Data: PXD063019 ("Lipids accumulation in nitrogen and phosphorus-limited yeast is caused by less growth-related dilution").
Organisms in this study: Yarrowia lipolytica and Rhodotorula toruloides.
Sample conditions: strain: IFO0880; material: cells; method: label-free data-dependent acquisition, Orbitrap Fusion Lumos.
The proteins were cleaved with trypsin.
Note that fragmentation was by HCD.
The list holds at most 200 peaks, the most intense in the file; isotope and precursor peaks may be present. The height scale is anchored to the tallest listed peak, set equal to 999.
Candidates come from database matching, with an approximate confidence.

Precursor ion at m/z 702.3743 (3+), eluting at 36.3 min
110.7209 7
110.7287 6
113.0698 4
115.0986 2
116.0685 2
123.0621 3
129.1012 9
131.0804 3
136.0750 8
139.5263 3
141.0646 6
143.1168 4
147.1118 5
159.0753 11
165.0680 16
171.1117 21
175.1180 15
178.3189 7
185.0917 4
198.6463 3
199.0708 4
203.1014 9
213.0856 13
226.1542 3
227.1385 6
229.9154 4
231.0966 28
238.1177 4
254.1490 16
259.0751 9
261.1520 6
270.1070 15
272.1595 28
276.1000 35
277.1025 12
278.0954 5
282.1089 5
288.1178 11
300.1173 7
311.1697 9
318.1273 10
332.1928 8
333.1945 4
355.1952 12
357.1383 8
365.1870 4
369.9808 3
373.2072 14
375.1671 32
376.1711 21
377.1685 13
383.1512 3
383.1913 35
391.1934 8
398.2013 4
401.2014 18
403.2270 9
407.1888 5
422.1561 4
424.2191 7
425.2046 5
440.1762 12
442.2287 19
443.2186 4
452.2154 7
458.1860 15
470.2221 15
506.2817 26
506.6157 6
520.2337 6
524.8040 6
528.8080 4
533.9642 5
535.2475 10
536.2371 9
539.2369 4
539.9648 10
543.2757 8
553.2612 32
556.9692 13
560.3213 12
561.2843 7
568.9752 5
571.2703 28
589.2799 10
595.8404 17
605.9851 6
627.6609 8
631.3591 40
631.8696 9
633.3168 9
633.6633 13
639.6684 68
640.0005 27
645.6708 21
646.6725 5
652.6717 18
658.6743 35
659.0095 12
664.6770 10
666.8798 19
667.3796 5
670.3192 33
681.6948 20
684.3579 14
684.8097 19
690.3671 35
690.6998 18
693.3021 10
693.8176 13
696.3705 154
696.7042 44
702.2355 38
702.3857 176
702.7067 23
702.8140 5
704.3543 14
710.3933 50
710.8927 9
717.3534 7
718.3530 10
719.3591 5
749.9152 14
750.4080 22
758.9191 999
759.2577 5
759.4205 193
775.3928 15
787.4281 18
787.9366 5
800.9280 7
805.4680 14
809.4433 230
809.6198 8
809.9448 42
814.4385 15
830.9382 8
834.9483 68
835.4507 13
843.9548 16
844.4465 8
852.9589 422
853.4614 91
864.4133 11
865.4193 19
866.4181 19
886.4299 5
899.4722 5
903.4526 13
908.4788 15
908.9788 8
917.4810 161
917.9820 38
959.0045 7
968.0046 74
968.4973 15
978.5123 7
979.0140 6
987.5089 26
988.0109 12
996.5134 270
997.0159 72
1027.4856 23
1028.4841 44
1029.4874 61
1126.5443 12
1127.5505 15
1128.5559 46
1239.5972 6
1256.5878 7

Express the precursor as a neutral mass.
That works out to 2104.101 Da: (m/z − 1.00728) × 3.

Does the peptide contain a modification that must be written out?
No modifications to list.

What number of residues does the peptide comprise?
It contains 21 residues.

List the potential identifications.
1. IGTESTPSAAAASRPHVSPLR: 99%

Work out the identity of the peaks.
758.9191	y15++
852.9589	y17++
996.5134	y20++
809.4433	y16++
759.4205	y15++ M+1
917.4810	y18++
696.3705	parent-H2O+++
853.4614	y17++ M+1
968.0046	y19++
997.0159	y20++ M+1
710.3933	y14++
696.7042	parent-H2O+++ M+1
809.9448	y16++ M+1
631.3591	y12++
917.9820	y18++ M+1
383.1913	b4-H2O
272.1595	b3
231.0966	int TE
571.2703	b6-H2O
987.5089	y20-H2O++
750.4080	y15-NH3++
171.1117	b2
645.6708	y19+++
666.8798	y13++
401.2014	b4
595.8404	y11++
254.1490	b3-H2O
843.9548	y17-H2O++
1127.5505	b13-H2O M+1
470.2221	b5-H2O
175.1180	y1
270.1070	int GTE-H2O
908.4788	y18-H2O++
373.2072	a4
805.4680	y7
749.9152	y15-H2O++
213.0856	int TE-H2O
560.3213	y10++
988.0109	y20-H2O++ M+1
1126.5443	b13-H2O
288.1178	int GTE
159.0753	int GT
664.6770	y20+++
318.1273	int TES
589.2799	b6
203.1014	int TE-CO
710.8927	y14++ M+1
908.9788	y18-H2O++ M+1
959.0045	y19-H2O++
300.1173	int TES-H2O
561.2843	a6
800.9280	y16-NH3++
141.0646	int GT-H2O
524.8040	y9++
667.3796	y13++ M+1
185.0917	int PS
398.2013	int PSAAA
143.1168	a2
131.0804	int GT-CO
Probable co-eluting peptide: M[+15.9949]QVYFNEAAANK (2+, m/z 701.33): y1 147.1118, b2 276.1000, y3 332.1928, b3 375.1671, y4 403.2270, y7 717.3534, y8 864.4133, y9 1027.4856